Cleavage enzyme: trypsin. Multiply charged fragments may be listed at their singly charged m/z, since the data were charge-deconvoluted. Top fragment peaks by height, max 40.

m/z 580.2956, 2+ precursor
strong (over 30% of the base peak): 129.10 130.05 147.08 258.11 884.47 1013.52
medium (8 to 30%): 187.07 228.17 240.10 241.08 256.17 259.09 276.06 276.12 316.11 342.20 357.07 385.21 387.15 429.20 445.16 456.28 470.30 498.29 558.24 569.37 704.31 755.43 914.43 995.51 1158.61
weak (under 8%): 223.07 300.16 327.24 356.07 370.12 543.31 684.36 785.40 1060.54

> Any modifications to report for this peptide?
No, nothing to report.

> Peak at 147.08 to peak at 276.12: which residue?
With a residue mass of 129.04, glutamate (E) matches the gap of 129.04.

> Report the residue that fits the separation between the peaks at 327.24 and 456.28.
It works out to 129.04, which fits glutamate (E) (residue mass 129.04).

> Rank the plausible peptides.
{"VKVELGEEEQ": "near certain"}

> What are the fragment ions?
130.05 → y1-NH3
147.08 → y1
187.07 → int(GE)
228.17 → b2
258.11 → y2-H2O
259.09 → y2-NH3
276.12 → y2
300.16 → int(ELG)
316.11 → int(GEE)
327.24 → b3
342.20 → int(VEL)
387.15 → y3-H2O
429.20 → int(ELGE)
445.16 → int(GEEE)
456.28 → b4
470.30 → int(KVEL)
569.37 → b5
704.31 → y6
755.43 → b7
884.47 → b8
995.51 → b9-H2O
1013.52 → b9

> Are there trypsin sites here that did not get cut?
1 altogether: after K2.

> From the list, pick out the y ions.
y1, y2 and y6.

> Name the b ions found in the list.
b2, b3, b4, b5, b7, b8 and b9.

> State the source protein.
Rab GDP dissociation inhibitor (LOC118263272, A0A2H1WXM1, Spodoptera frugiperda), residues 434 to 443; it is shared, with other genes numbering 1.